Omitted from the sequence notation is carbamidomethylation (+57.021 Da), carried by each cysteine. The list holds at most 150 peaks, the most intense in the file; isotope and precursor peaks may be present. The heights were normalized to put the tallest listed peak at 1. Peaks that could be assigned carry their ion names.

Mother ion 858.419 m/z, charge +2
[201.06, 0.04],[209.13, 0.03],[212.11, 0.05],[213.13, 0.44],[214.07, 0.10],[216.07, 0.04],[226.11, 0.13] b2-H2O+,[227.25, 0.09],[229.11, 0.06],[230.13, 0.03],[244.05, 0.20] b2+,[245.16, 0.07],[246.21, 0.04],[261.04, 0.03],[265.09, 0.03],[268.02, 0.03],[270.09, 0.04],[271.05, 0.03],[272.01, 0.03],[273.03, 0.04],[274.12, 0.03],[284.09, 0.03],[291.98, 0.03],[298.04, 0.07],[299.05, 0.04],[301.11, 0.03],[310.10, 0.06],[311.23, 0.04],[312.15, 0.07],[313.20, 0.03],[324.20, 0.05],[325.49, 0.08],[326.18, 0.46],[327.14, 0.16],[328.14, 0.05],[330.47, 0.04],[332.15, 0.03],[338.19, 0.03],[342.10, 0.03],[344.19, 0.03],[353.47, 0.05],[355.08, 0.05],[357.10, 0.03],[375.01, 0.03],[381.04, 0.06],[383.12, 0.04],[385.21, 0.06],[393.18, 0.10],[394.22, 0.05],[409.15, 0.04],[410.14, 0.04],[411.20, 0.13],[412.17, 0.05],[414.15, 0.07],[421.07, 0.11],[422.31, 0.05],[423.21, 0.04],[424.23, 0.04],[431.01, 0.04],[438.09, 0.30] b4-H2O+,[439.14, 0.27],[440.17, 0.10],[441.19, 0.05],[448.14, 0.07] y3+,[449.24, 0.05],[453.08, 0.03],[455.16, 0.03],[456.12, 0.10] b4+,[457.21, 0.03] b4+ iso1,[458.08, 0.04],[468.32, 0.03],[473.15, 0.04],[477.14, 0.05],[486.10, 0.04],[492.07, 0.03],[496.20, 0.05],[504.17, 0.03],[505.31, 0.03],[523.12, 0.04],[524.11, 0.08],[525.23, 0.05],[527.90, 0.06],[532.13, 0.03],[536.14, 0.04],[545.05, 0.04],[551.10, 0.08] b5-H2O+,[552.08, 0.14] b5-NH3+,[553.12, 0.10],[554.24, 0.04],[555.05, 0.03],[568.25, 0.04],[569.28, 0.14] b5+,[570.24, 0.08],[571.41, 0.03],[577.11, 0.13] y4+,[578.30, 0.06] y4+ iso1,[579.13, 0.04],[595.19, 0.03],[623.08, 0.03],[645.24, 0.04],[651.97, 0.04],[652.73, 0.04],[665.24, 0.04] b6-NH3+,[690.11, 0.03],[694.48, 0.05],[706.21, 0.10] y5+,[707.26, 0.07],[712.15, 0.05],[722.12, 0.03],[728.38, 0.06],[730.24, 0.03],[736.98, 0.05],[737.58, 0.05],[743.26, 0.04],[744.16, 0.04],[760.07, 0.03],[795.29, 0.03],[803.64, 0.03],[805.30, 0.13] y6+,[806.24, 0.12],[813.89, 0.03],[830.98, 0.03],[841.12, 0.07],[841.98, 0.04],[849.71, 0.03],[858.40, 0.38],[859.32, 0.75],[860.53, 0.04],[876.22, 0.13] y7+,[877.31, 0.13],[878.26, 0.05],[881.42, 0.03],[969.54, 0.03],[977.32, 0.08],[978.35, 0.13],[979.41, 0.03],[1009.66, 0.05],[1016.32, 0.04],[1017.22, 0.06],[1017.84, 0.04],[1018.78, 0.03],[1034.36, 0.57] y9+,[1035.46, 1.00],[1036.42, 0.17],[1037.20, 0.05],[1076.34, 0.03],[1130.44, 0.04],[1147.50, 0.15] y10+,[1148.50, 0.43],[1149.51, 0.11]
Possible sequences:
1. ENPDLIGTAVEECLR (firm)
Modified residues: only the fixed ones
Calculated monoisotopic mass: 1714.8196 Da
Matched intensity: 20%
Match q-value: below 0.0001
From protein: Biotin biosynthesis cytochrome P450 (bioI, P53554)
Protein's organism: Bacillus subtilis
Observed mass: 1714.823 Da
Order not fixed by the main ion series: E1-N2, P3-D4, G7-T8, C13-R15

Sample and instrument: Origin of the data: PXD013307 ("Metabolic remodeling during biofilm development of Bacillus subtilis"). The sample was obtained from Bacillus subtilis subsp. subtilis NCIB 3610 = ATCC 6051 = DSM 10. Experimental condition: strain: NCIB 3610; material: pellicle biofilm cells; time: 28 h. The proteins had been digested by trypsin. Tandem mass spectra were obtained by HCD. Fragment tolerance: 0.5 m/z.